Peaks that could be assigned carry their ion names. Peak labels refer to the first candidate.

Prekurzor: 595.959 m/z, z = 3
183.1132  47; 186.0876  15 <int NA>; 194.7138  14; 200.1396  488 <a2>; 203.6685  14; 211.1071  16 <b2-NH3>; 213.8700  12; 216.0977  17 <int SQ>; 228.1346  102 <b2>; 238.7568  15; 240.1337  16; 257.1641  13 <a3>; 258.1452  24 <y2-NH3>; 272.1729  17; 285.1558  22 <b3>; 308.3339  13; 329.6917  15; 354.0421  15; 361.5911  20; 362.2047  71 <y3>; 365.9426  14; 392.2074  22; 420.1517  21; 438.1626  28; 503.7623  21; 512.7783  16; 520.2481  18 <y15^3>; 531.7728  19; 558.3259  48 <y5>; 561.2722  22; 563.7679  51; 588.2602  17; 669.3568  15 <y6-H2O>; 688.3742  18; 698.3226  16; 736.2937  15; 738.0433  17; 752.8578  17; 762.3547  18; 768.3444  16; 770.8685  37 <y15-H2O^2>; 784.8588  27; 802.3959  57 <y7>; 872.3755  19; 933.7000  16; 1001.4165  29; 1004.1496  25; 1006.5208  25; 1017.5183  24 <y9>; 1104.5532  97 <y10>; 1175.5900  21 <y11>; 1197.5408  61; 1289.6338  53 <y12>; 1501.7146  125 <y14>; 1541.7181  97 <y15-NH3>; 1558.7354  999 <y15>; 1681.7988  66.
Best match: NIGPDNASSKDEPVSQK
Confidence: very strong
Modifications: none
Elemental formula: C73H120N22O30
Calculated mass: 1784.8541 Da
Cleavages seen: 9 of 16
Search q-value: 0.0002
Organism: Saccharomyces cerevisiae

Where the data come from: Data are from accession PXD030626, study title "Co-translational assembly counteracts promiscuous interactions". Species: Saccharomyces cerevisiae. Conditions of this sample: material: affinity pull-down eluate. The enzyme used for digestion was trypsin. Measurements were performed with Orbitrap Fusion Lumos as the instrument. The software merged each recognised isotope cluster into one peak at charge 1.